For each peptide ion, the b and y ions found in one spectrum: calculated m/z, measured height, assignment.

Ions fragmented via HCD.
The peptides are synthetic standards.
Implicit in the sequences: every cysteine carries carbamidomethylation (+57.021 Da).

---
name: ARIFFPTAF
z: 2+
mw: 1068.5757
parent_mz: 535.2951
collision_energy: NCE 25
mz_array: [166.086,228.146,237.123,318.187,338.171,341.230,366.713,417.237,435.224,452.756,488.298,582.292,635.366,833.467,904.504]
intensity_array: [999,20,619,30,20,20,140,170,400,120,160,60,829,529,569]
annotation: ["y1","b2","y2","b5²⁺","y3","b3","b6²⁺","b7²⁺","y4","b8²⁺","b4","y5","b5","b7","b8"]

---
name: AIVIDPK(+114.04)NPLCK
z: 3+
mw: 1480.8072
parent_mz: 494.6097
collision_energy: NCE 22
mz_array: [147.113,185.128,259.144,284.197,307.143,316.165,485.761,512.308,517.280,543.274,599.816,631.323,649.350,705.892,970.514,1085.541]
intensity_array: [20,260,20,90,30,10,519,20,90,250,290,70,999,10,80,80]
annotation: ["y1","b2","y4²⁺","b3","y2","y5²⁺","y7²⁺","b5","y4","y8²⁺","y9²⁺","y5","y10²⁺","y11²⁺","y7","y8"]

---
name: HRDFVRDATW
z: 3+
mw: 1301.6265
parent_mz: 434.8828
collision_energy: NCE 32
mz_array: [147.587,205.097,278.635,294.167,306.145,328.169,406.220,409.194,463.733,499.252,549.776,556.263,583.291,648.310,655.331,747.378,894.447]
intensity_array: [20,370,20,60,70,10,90,120,999,420,609,50,30,40,30,10,30]
annotation: ["b2²⁺","y1","b4²⁺","b2","y2","b5²⁺","b6²⁺","b3","b7²⁺","b8²⁺","b9²⁺","b4","y9²⁺","y5","b5","y6","y7"]

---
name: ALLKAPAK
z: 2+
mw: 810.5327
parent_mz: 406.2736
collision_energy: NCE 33
mz_array: [147.113,185.128,218.150,257.671,297.702,298.213,314.213,315.203,370.755,386.240,426.307,497.345,514.335,594.397,627.419,665.434,740.503]
intensity_array: [430,350,110,30,10,30,160,999,140,579,70,160,410,30,490,30,40]
annotation: ["y1","b2","y2","y5²⁺","b6²⁺","b3","y6²⁺","y3","y7²⁺","y4","b4","b5","y5","b6","y6","b7","y7"]

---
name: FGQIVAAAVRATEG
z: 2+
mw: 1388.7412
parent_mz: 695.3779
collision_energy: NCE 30
mz_array: [205.097,333.156,446.240,533.268,545.308,616.345,632.336,687.382,703.373,758.420,774.410,845.448,944.516,1013.589,1057.600,1242.680]
intensity_array: [80,859,200,100,70,40,140,30,260,20,450,999,829,20,260,20]
annotation: ["b2","b3","b4","y5","b5","b6","y6","b7","y7","b8","y8","y9","y10","b10","y11","y13"]

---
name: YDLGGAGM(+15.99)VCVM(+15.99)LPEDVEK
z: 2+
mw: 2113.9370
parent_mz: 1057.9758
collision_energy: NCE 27
mz_array: [147.113,276.155,279.098,375.224,392.182,449.203,490.251,506.225,577.262,619.293,634.283,716.346,741.338,769.849,781.319,805.367,829.430,833.878,862.389,880.387,918.931,976.466,1040.418,1075.534,1139.486,1235.565,1286.521,1334.633,1399.605,1481.668,1538.690,1609.727,1666.749,1723.770]
intensity_array: [70,110,80,80,20,10,90,50,110,40,40,999,10,30,110,20,250,60,200,110,180,240,50,160,60,360,70,200,110,40,170,40,30,30]
annotation: ["y1","y2","b2","y3","b3","b4","y4","b5","b6","y5","b7","y6","y12²⁺","y13²⁺","b8","y14²⁺","y7","y15²⁺","y16²⁺","b9","y17²⁺","y8","b10","y9","b11","y10","b12","y11","b13","y12","y13","y14","y15","y16"]

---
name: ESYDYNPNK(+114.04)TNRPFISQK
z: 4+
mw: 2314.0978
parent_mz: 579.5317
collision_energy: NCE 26
mz_array: [147.113,217.082,495.280,515.283,545.804,553.297,607.652,645.994,666.873,700.348,723.894,729.359,772.421,829.442,910.974,968.487]
intensity_array: [40,60,100,999,240,290,290,360,100,190,110,70,899,200,80,60]
annotation: ["y1","b2","y8²⁺","y12³⁺","y9²⁺","y13³⁺","y14³⁺","y15³⁺","y10²⁺","y16³⁺","y11²⁺","y17³⁺","y12²⁺","y13²⁺","y14²⁺","y15²⁺"]

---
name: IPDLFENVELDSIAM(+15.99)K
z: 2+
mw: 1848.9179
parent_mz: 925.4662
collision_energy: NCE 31
mz_array: [147.113,211.144,294.148,326.171,365.185,439.255,478.269,565.301,586.324,680.328,715.366,793.412,829.409,868.924,922.455,928.477,1021.523,1057.520,1135.566,1170.604,1264.609,1285.631,1372.663,1411.677,1524.761,1639.788]
intensity_array: [130,110,280,999,410,190,70,270,110,180,120,190,120,360,420,140,120,170,240,30,310,90,40,250,30,110]
annotation: ["y1","b2","y2","b3","y3","b4","y4","y5","b5","y6","b6","y7","b7","y15²⁺","y8","b8","y9","b9","y10","b10","y11","b11","b12","y12","y13","y14"]

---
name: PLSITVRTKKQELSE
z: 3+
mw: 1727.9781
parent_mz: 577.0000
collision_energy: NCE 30
mz_array: [148.060,211.144,235.092,298.176,609.346,659.870,691.412,716.412,747.954,759.928,791.470,816.470]
intensity_array: [133,133,71,51,20,82,31,71,51,999,31,357]
annotation: ["y1","b2","y2","b3","y10²⁺","y11²⁺","b12²⁺","y12²⁺","b13²⁺","y13²⁺","b14²⁺","y14²⁺"]